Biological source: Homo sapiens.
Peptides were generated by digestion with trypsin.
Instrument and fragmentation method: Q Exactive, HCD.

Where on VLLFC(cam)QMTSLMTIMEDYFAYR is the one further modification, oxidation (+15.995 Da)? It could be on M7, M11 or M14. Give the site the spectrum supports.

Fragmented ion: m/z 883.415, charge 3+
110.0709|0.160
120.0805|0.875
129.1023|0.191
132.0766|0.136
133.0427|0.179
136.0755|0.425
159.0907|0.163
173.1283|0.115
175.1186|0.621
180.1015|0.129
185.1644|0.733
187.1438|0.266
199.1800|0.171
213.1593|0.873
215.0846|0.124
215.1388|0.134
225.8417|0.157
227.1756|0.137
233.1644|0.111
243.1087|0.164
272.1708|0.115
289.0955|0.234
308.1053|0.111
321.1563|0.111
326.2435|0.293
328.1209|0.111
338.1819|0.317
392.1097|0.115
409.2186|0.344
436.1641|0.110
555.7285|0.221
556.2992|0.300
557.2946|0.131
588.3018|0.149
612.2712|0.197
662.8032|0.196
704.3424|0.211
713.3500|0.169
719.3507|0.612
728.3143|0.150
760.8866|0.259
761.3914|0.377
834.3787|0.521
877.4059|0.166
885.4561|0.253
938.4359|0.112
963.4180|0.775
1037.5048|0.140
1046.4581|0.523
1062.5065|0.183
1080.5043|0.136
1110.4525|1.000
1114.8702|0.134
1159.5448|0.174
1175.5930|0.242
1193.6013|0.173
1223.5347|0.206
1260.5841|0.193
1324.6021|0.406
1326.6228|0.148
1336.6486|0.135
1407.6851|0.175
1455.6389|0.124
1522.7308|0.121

The site is M14, and the peptide is written VLLFC(cam)QMTSLMTIM(ox)EDYFAYR. Checked against y8(2+) at 555.7285, y8 at 1110.4525 and y10 at 1324.6021: M14 fits, no fit for M11. The ions y8(2+) at 555.7285, y8 at 1110.4525 and y10 at 1324.6021 fit M14 and not M7.

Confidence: confident
Identified fragments:
| m/z | ion |
|---|---|
| 120.0805 | Imm-F |
| 133.0427 | Imm-C(cam) |
| 136.0755 | Imm-Y |
| 175.1186 | y1 |
| 185.1644 | a2 |
| 187.1438 | internal TI-CO |
| 199.1800 | internal LL-CO |
| 213.1593 | b2 |
| 215.1388 | internal TI |
| 227.1756 | internal LL |
| 289.0955 | internal C(cam)Q |
| 308.1053 | internal FC(cam) |
| 321.1563 | y2-NH3 |
| 326.2435 | b3 |
| 338.1819 | y2 |
| 392.1097 | internal M(ox)ED |
| 409.2186 | y3 |
| 436.1641 | internal FC(cam)Q |
| 555.7285 | y8(2+) |
| 612.2712 | y9(2+) |
| 662.8032 | y10(2+) |
| 719.3507 | y5 |
| 728.3143 | y11(2+) |
| 761.3914 | b6 |
| 834.3787 | y6 |
| 877.4059 | precursor-H2O(3+) |
| 963.4180 | y7 |
| 1046.4581 | y8-CH4SO |
| 1062.5065 | b9-H2O |
| 1110.4525 | y8 |
| 1159.5448 | y9-CH4SO |
| 1175.5930 | b10-H2O |
| 1193.6013 | b10 |
| 1223.5347 | y9 |
| 1260.5841 | y10-CH4SO |
| 1324.6021 | y10 |
| 1407.6851 | b12-H2O |
| 1455.6389 | y11 |